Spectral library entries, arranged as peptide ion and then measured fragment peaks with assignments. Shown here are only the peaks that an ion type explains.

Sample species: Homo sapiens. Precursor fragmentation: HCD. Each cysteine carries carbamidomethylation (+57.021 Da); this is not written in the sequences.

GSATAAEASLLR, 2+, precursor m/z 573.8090
117.066:0.02 = a_2
127.050:0.01 = b_2-H2O
143.082:0.01 = int AA
145.061:0.07 = b_2
145.097:0.10 = int AT-CO
155.082:0.09 = int AT-H2O
158.092:0.01 = y_1-NH3
173.092:0.15 = int AT
175.119:0.15 = y_1
183.076:0.02 = int AE-H2O
198.087:0.22 = b_3-H2O
201.086:0.05 = int AE
216.098:0.05 = b_3
226.118:0.09 = int ATA-H2O
242.113:0.07 = int SAT-H2O
244.128:0.03 = int ATA
254.113:0.06 = int AAE-H2O
260.124:0.01 = int SAT
271.176:0.03 = y_2-NH3
272.124:0.08 = int AAE
288.203:0.09 = y_2
299.135:0.13 = b_4-H2O
317.145:0.07 = b_4
343.159:0.02 = int AAEA
370.172:0.15 = b_5-H2O
388.181:0.04 = b_5
401.286:0.08 = y_3
441.207:0.07 = b_6-H2O
488.319:0.28 = y_4
492.779:0.04 = y_10-H2O^2
559.356:0.56 = y_5
564.809:0.01 = p-H2O^2
670.388:0.06 = y_6-H2O
688.398:0.57 = y_6
741.429:0.03 = y_7-H2O
759.435:1.00 = y_7
830.472:0.46 = y_8
913.507:0.02 = y_9-H2O
931.523:0.18 = y_9
1002.564:0.01 = y_10
Match probability: 0.99

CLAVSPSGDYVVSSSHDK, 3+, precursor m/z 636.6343
246.127:0.95 = a_2
262.140:0.05 = y_2
263.140:0.06 = int YV
274.122:0.37 = b_2
345.159:0.78 = b_3
357.139:0.24 = int PSGD
371.231:0.15 = int LAVS
416.232:0.05 = a_4
444.230:0.15 = b_4
486.236:0.11 = y_4
513.247:0.04 = b_5-H2O
531.265:0.07 = b_5
573.265:0.21 = y_5
660.294:0.93 = y_6
689.316:0.80 = y_13^2
723.835:0.05 = y_14-H2O^2
732.833:0.72 = y_14^2
759.362:1.00 = y_7
809.360:0.16 = y_16-NH3^2
817.891:0.13 = y_16^2
858.437:0.37 = y_8
887.380:0.28 = b_9
1021.494:0.20 = y_9
1050.466:0.16 = b_10
1149.539:0.05 = b_11
1193.565:0.16 = y_11
1280.580:0.20 = y_12
1377.645:0.22 = y_13
Match probability: 0.99